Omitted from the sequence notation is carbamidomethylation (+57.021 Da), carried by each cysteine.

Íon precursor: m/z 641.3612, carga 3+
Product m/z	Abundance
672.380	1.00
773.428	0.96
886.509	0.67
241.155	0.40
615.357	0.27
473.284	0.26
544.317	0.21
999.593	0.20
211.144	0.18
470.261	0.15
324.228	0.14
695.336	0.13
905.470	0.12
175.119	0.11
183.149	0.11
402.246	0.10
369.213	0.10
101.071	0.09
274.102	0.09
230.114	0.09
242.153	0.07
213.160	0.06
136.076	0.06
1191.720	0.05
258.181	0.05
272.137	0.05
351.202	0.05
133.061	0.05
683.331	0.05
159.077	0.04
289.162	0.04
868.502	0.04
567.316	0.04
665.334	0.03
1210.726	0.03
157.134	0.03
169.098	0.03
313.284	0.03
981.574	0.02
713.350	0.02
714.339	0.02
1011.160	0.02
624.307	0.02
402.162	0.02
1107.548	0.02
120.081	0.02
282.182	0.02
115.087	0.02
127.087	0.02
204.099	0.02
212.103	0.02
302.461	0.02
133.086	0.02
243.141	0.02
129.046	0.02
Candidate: [+27.9949]-VIQTGDAPLILTGAAALNR
Chance of being right: 85%
Other possibilities: none close
Chemical formula: C84H144N24O27
Calculated mass: 1921.0633 Da
Cleavages seen: 14 of 18
Species: Trypanosoma brucei
Observed mass: 1921.062 Da
Peak identities:
| m/z | ion |
|---|---|
| 101.071 | imm. Q |
| 159.077 | internal TG |
| 169.098 | internal AP |
| 175.119 | y1 |
| 183.149 | internal PL-CO |
| 211.144 | internal PL |
| 212.103 | internal QT-H2O |
| 213.160 | a2 |
| 230.114 | internal QT |
| 241.155 | b2 |
| 272.137 | y2-NH3 |
| 274.102 | internal TGD |
| 282.182 | internal APL |
| 289.162 | y2 |
| 324.228 | internal PLI |
| 351.202 | b3-H2O |
| 369.213 | b3 |
| 402.162 | internal QTGD |
| 402.246 | y3 |
| 470.261 | b4 |
| 473.284 | y4 |
| 544.317 | y5 |
| 615.357 | y6 |
| 672.380 | y7 |
| 695.336 | b7-H2O |
| 713.350 | b7 |
| 773.428 | y8 |
| 868.502 | y9-H2O |
| 886.509 | y9 |
| 905.470 | b9-H2O |
| 981.574 | y10-H2O |
| 999.593 | y10 |
| 1191.720 | y12-H2O |

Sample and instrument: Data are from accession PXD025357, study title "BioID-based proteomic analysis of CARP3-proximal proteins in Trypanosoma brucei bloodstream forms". Species: Trypanosoma brucei. Sample details: material: cells; time: bloodstream form. The protease used was trypsin. Data were collected on Q Exactive. Note that fragments of known charge are reported as if singly charged.